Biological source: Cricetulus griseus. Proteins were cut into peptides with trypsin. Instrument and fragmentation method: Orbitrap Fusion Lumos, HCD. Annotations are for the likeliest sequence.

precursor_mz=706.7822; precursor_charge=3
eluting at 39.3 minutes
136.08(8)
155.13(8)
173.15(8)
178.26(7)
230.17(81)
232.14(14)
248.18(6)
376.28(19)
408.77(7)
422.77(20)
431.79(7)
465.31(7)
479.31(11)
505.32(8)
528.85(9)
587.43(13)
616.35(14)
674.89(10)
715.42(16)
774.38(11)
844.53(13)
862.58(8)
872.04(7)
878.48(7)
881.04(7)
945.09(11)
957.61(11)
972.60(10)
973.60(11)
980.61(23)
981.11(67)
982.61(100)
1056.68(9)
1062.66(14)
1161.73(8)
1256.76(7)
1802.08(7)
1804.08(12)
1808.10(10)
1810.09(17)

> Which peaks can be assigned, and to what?
y1 +K[TMT6plex] (376.28) | y2 +E (505.32) | y3 +K[TMT6plex] (862.58) | y3++ (431.79) | y5 +AE (1062.66) | y6 +V (1161.73) | b1 +[TMT6plex]-K[TMT6plex] (587.43) | b3 +QE (844.53) | b3++ (422.77) | b4 +I (957.61) | b4++ (479.31) | b5 +V (1056.68) | b5++ (528.85) | b7 +AE (1256.76) | b9++ +K[TMT6plex]E (872.04) | y4-H2O (973.60) | int(EK[TMT6plex]E) (616.35) | intact tag (230.17)

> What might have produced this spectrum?
[TMT6plex]-K[TMT6plex]QEIVAEK[TMT6plex]EK[TMT6plex]
Assignment confidence: 0.99

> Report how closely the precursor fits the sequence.
Calculation gives m/z 706.7817, hence an error of +0.8 ppm.

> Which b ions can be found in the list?
b1, b3, b4, b5, b7 and b9.

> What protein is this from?
Coronin (Coro1c, G3HI96), residues 205 to 214 (other genes whose proteins hold it: 1).

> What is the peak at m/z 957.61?
The annotation at m/z 957.61 is b4, which stands for the first 4 residues (KQEI), charge 1+.